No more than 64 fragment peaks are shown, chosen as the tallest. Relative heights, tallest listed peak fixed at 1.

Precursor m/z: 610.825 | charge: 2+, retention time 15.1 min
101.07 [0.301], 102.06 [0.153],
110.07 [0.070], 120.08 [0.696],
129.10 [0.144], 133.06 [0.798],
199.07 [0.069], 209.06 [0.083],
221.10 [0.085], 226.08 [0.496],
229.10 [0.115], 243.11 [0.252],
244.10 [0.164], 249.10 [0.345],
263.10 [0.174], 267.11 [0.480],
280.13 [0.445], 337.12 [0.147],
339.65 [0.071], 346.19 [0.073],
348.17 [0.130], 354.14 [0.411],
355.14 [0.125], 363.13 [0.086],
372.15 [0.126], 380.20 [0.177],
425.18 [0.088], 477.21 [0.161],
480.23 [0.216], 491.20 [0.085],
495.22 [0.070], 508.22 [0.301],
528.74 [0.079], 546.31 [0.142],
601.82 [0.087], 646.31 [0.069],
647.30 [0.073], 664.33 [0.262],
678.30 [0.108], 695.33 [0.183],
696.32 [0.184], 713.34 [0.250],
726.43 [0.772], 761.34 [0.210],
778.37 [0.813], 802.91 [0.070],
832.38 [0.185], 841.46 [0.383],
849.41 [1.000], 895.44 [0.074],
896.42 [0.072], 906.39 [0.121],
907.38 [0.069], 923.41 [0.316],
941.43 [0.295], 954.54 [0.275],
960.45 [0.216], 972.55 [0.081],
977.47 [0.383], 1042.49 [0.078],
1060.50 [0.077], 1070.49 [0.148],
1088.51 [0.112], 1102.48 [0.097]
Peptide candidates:
* EHIDPALVGNR - near certain, 99%
Mods: none
Elemental formula: C52H85N17O17
Monoisotopic mass: 1219.6309 Da
Explained intensity: 22%
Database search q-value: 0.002
What each peak is: y3 = 346.19, y7 = 726.43, y8 = 841.46, y9 = 954.54, y10(2+) = 546.31, b2 = 267.11, b3 = 380.20, b4 = 495.22, b2-18 = 249.10, b4-18 = 477.21, a1 = 102.06, precursor-18(2+) = 601.82, H immonium = 110.07

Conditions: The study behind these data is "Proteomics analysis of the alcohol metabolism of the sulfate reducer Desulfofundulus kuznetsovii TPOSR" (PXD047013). The sample was prepared from Desulfofundulus sp. TPOSR. Sample conditions: strain: TPOSR (DSM 110707); genome: GCF_011393055.1; material: cells; treatment: methanol (20 mM) as electron donor; time: mid-exponential phase. Digestion enzyme: trypsin. Instrument: Orbitrap Exploris 480 (fragmentation by HCD).